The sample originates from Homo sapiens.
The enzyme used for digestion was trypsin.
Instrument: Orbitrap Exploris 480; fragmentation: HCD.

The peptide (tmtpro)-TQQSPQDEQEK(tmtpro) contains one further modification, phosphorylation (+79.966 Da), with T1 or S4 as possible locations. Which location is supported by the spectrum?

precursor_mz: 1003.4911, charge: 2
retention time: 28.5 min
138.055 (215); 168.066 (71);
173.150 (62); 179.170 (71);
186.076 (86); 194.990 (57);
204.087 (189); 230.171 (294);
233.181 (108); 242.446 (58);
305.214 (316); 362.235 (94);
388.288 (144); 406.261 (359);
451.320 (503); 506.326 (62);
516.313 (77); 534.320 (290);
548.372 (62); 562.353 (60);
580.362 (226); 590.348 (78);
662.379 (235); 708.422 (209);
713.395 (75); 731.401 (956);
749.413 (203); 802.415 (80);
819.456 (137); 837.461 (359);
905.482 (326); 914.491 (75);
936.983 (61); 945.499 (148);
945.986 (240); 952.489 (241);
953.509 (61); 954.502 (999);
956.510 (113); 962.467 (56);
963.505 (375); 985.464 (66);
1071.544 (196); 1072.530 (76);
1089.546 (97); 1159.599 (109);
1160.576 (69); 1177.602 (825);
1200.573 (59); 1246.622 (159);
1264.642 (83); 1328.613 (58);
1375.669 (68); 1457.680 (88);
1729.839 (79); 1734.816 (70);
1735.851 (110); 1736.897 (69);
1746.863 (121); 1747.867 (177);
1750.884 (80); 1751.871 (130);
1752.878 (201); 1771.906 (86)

The position is S4, as in (tmtpro)-TQQS(ph)PQDEQEK(tmtpro). What is seen for b1 at 406.261, b2 at 534.320 and b3 at 662.379 fits S4 and does not fit T1.

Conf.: near certain, 99%
Fragment annotation:
cleaved tag: 305.214
b1: 406.261
y1: 451.320
a2: 506.326
b2-H2O: 516.313
b2: 534.320
y2-H2O: 562.353
y2: 580.362
b3: 662.379
y3: 708.422
b4-H3PO4: 731.401
y4-H2O: 819.456
y4: 837.461
y5: 952.489
p-H3PO4++: 954.502
b6-H3PO4: 956.510
b7-H3PO4: 1071.544
y7-H2O: 1159.599
y7-NH3: 1160.576
y7: 1177.602
b8-H3PO4: 1200.573
y8-H3PO4: 1246.622
b10-H3PO4: 1457.680